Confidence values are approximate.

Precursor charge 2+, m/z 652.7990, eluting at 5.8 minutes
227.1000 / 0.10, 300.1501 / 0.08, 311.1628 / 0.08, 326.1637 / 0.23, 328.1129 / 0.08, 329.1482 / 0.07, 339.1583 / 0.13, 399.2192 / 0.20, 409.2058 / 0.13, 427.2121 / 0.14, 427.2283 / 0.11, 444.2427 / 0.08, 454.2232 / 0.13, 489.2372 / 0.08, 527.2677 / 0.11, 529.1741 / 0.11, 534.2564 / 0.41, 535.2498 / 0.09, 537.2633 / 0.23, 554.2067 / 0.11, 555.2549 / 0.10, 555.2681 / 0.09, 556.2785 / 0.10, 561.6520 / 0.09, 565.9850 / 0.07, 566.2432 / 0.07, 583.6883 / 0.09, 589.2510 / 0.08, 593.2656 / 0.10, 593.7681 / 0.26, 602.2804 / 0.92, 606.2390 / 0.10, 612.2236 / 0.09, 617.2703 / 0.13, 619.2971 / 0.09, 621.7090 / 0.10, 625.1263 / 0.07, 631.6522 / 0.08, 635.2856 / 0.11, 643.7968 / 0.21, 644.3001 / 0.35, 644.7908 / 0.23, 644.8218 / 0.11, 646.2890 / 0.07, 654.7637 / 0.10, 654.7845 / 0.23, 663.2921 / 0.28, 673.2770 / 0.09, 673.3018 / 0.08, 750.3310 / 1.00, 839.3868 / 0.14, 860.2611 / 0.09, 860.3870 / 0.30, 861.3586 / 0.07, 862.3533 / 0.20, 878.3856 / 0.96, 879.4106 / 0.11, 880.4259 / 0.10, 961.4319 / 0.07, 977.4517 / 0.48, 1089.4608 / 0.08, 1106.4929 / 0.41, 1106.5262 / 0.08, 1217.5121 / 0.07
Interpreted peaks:
534.2564	y5
663.2921	y6
750.3310	y7
878.3856	y8
977.4517	y9
489.2372	y9²⁺
1106.4929	y10
602.2804	y11²⁺
427.2121	b4
555.2681	b5
860.3870	y8-H2O
861.3586	y8-NH3
1089.4608	y10-NH3
593.2656	y11-H2O²⁺
593.7681	y11-NH3²⁺
409.2058	b4-H2O
537.2633	b5-H2O
300.1501	a3
399.2192	a4
643.7968	prec-H2O²⁺
227.1000	internal PE
454.2232	internal PEVQ
Candidate: TPEVQSEQSSGR
Certainty: 99%
Mods: none | Precursor mass error: -13.0 ppm | Share of listed intensity explained: 59% | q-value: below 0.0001 | Stretches of unproven order: Q8-R12

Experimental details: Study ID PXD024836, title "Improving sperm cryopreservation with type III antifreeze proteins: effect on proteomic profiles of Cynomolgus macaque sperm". Experimental condition: organism: Macaca fascicularis; material: sperm. Protease for the digest: trypsin. Mass spectrometer: timsTOF Pro.